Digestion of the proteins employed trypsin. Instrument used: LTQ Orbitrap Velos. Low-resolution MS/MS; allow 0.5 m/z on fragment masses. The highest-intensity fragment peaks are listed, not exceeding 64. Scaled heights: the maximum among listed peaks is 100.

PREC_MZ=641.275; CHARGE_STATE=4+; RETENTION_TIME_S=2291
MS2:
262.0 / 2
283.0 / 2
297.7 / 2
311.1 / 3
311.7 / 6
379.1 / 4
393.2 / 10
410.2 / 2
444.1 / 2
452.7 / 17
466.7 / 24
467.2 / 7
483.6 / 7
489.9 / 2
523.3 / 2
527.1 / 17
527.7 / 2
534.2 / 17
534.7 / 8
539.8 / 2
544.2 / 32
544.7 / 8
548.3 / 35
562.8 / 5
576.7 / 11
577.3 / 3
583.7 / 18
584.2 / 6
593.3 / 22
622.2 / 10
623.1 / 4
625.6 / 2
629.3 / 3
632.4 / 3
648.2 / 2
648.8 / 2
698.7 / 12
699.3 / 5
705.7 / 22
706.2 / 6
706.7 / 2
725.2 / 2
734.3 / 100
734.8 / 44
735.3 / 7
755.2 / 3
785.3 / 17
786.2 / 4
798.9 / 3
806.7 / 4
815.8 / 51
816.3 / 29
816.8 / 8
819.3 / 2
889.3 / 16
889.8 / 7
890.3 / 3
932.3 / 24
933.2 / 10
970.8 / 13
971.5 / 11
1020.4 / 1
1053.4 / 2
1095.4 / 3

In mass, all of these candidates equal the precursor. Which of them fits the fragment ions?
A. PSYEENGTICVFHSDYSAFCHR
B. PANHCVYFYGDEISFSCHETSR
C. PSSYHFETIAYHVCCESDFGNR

The answer is B. The matched b and y ions number 4 for A, 32 for B and 2 for C.

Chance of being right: 99%
Fragment ions: b3 283.0 | b6++ 311.7 | b7++ 393.2 | b8++ 466.7 | b5 523.3 | y9++ 527.1 | y14+++ 544.2 | b9++ 548.3 | b10++ 576.7 | y10++ 583.7 | y15+++ 593.3 | b6 622.2 | b6 13C 623.1 | y5 629.3 | y11++ 648.2 | b12++ 698.7 | y12++ 705.7 | y13++ 734.8 | b7 785.3 | b7 13C 786.2 | y14++ 815.8 | y7 819.3 | y15++ 889.3 | b8 932.3 | b8 13C 933.2 | y16++ 970.8 | y9 1053.4 | b9 1095.4